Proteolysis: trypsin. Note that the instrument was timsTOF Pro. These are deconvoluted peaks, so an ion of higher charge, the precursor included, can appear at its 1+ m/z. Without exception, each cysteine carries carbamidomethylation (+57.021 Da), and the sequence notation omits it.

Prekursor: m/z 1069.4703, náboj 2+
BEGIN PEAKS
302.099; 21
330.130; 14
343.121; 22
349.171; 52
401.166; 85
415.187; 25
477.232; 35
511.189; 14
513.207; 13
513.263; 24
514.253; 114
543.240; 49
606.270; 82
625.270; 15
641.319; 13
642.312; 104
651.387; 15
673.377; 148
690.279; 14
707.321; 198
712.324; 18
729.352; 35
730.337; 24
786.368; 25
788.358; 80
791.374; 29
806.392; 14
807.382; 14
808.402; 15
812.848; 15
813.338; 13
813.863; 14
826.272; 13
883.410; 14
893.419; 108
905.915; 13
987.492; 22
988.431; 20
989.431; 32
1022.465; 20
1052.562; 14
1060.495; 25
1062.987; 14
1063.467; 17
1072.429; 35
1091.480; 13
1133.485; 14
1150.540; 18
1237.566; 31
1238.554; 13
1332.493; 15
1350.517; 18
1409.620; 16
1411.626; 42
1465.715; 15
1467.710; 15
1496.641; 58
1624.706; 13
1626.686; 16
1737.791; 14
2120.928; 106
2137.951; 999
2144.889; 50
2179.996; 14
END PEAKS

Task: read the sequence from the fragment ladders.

The precursor m/z of 1069.4703 at charge 2+ translates to a neutral mass of 2136.926 Da.

y ions in order from the C-terminus, measured from water plus a proton (19.018):
y(n) 349.171: +330.153 = unidentified residues
y(n) 477.232: +128.061 = Q
y(n) 606.270: +129.038 = E
y(n) 707.321: +101.051 = T
y(n) 806.392: +99.071 = V
y(n) 893.419: +87.027 = S
y(n) 1022.465: +129.046 = E
y(n) 1150.540: +128.075 = Q
y(n) 1237.566: +87.026 = S
y(n) 1409.620: +172.054 = perhaps D + G (order unknown)
y(n) 1496.641: +87.021 = S
y(n) 1624.706: +128.065 = Q
y(n) 1737.791: +113.085 = L/I
From the end of the y ladder to the whole peptide (MH+): 400.14 = unidentified residues

The b series is read from the N-terminus and starts from a proton (1.007):
b(n) 330.130: +329.123 = unidentified residues
b(n) 401.166: +71.036 = A
b(n) 514.253: +113.087 = L/I
b(n) 642.312: +128.059 = Q
b(n) 729.352: +87.040 = S
b(n) 786.368: +57.016 = G
b(n) 988.431: +202.063 = perhaps A + M, or D + S (order unknown)

Across the two ladders, b 786.368 to the complement of y 1237.566: 115.01 = unidentified residues

From these steps alone: [gap 329.123]ALQSG[gap 115.01]SQESVTEQ[gap 330.153]. L is written for L/I.

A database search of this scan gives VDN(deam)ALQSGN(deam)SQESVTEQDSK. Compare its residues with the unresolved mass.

The gap of 329.123 is VDN(deam), calculated 329.122.
The gap of 115.01 is N(deam), calculated 115.027.
The gap of 330.153 is DSK, calculated 330.154.
Total: 2136.929 Da calculated, 2136.926 Da from the precursor.

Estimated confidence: 95%
What each peak is: y3 = 349.171, y4 = 477.232, y5 = 606.270, y6 = 707.321, y7 = 806.392, y8 = 893.419, y9 = 1022.465, y10 = 1150.540, y11 = 1237.566, y13 = 1409.620, y14 = 1496.641, y15 = 1624.706, y15(2+) = 812.848, y16 = 1737.791, b3 = 330.130, b4 = 401.166, b5 = 514.253, b6 = 642.312, b7 = 729.352, b8 = 786.368, b10 = 988.431, y10-NH3 = 1133.485, b7-NH3 = 712.324, parent = 2137.951, int(DN(deam)A) = 302.099, int(DN(deam)AL) = 415.187